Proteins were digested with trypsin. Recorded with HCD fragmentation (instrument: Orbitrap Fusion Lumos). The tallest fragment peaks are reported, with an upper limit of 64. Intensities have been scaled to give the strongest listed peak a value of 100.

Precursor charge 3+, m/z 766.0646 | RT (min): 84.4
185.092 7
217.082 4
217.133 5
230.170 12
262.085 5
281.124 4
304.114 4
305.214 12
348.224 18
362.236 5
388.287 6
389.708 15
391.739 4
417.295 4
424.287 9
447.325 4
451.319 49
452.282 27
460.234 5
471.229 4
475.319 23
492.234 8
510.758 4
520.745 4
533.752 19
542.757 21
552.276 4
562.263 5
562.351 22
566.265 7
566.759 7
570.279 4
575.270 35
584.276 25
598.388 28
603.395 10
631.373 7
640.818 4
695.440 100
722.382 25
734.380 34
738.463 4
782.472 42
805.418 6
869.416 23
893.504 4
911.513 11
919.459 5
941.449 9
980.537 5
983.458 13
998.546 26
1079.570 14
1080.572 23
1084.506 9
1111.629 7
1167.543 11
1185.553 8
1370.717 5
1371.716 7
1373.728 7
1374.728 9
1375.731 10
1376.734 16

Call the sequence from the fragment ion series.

Since the precursor at m/z 766.0646 has charge 3+, its neutral mass is 2295.172 Da.

y series, read from the C-terminus, beginning at water plus a proton (19.018):
y1 451.319: +432.301 = K(+304.21)
y2 598.388: +147.069 = F
y3 695.440: +97.052 = P
y4 782.472: +87.032 = S
y5 911.513: +129.041 = E
y6 998.546: +87.033 = S
y7 1111.629: +113.083 = L/I
Spacing between the final y ion and MH+: 1184.55 = an unassigned stretch

Start at 1.007 (a proton) and follow the b series from the N-terminus:
b1 362.236: +361.229 = G with the terminal +304.21
b2 475.319: +113.083 = L/I
b3 562.351: +87.032 = S
b4 722.382: +160.031 = C(+57.02)
b5 869.416: +147.034 = M(+15.99)
b6 983.458: +114.042 = N
b7 1084.506: +101.048 = T
b8 1185.553: +101.047 = T

So the match is (+304.21)-GISC(+57.02)M(+15.99)NTTLSESPFK(+304.21), and its mass works out to 2295.174 Da. Telling L from I takes more than these masses.

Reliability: almost certain, 99%
Annotation: int SP 185.092 | int SE 217.082 | int M(+15.99)N 262.085 | int SES 304.114 | intact tag 305.214 | y3++ 348.224 | b1 362.236 | y4++ 391.739 | a2 447.325 | y1 451.319 | b2 475.319 | b3 562.351 | y2 598.388 | y3 695.440 | b4 722.382 | y4 782.472 | b5-CH4SO 805.418 | b5 869.416 | y5-H2O 893.504 | y5 911.513 | b6-CH4SO 919.459 | y6-H2O 980.537 | b6 983.458 | y6 998.546 | b7 1084.506 | y7 1111.629 | b8-H2O 1167.543 | b8 1185.553